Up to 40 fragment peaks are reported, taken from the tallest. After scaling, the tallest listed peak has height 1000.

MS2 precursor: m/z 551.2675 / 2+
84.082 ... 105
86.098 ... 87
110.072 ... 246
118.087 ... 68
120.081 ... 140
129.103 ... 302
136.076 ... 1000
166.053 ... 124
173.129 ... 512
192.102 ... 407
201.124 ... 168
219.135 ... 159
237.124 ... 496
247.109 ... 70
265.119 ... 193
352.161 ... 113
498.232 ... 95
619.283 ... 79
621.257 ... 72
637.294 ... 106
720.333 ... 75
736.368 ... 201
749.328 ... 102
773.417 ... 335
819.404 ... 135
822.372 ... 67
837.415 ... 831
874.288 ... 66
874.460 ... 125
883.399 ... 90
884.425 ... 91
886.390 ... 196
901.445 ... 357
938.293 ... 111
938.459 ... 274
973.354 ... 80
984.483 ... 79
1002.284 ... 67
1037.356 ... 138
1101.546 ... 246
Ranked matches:
1. YTTDRVM[Oxidation]TV | 0.99
Chemical formula: C46H76N12O17S
Monoisotopic mass: 1100.5172 Da
Explained intensity: 53%
Bond coverage: 6 of 8
Precursor neutral mass: 1100.520 Da
Peak labels:
  136.076 imm(Y)
  837.415 y7+
  237.124 a2+
  773.417 y7-CH4SO+
  938.459 y8+
  736.368 b6+
  265.119 b2+
  201.124 y2-H2O+
  219.135 y2+
  819.404 y7-H2O+
  874.460 y8-CH4SO+
  637.294 b5+
  883.399 b7+
  619.283 b5-H2O+
  247.109 b2-H2O+
  118.087 y1+

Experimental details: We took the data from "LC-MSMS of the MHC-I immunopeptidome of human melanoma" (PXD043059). Material from Homo sapiens was analysed. Experimental condition: extract: MHC class I immunoprecipitated peptides. Enzyme field: none; sample not digested. Acquisition instrument: orbitrap.